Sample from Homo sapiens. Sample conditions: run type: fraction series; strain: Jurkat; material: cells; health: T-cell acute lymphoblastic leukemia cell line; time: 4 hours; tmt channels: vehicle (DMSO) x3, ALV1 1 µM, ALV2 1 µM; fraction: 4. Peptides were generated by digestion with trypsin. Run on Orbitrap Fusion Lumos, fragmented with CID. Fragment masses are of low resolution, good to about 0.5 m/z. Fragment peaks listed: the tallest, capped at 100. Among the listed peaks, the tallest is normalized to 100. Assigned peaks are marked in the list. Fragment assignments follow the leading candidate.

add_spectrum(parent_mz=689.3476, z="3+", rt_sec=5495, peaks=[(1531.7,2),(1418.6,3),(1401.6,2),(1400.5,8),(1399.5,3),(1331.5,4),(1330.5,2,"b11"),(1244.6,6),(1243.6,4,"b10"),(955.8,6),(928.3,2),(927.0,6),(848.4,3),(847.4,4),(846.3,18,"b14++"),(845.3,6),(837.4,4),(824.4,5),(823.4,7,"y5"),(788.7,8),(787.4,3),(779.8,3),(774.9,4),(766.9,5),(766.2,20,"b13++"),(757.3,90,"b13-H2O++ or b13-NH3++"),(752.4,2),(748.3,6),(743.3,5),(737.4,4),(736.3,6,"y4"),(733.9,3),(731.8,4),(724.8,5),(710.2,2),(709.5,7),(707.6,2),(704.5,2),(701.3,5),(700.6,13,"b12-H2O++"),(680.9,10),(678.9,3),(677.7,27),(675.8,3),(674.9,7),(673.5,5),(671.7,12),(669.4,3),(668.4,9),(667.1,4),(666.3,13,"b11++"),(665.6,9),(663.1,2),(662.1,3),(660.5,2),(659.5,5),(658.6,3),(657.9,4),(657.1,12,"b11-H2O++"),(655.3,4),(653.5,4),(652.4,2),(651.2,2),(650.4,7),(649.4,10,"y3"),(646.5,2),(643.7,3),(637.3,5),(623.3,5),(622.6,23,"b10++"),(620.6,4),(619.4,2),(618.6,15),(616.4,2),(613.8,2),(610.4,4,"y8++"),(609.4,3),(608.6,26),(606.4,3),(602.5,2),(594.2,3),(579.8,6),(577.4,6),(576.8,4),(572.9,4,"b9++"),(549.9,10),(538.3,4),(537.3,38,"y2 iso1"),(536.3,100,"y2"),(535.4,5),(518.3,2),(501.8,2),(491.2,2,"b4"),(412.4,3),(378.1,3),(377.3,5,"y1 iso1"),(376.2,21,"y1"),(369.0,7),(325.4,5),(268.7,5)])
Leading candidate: DVYLQDIHC(+57.02)VSSLC(+57.02)K(+229.16)
Probability: 0.99
PTMs: carbamidomethylation on C9, carbamidomethylation on C14 and a TMT 6/10/11-plex tag on K15
Molecular formula: C86[13C]4H145N22[15N]O28S2
Monoisotopic mass: 2065.0175 Da
Mass error: +1.7 ppm
Matched intensity: 49%
Backbone bonds with an ion: 8 of 14
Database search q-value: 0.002
Protein match: Rho GTPase-activating protein 30 (ARHGAP30, Q7Z6I6)
Location: 81-95
Taxon: Homo sapiens
Observed mass: 2065.021 Da
Order not fixed by the main ion series: D1-L4, Q5-I7, H8-C9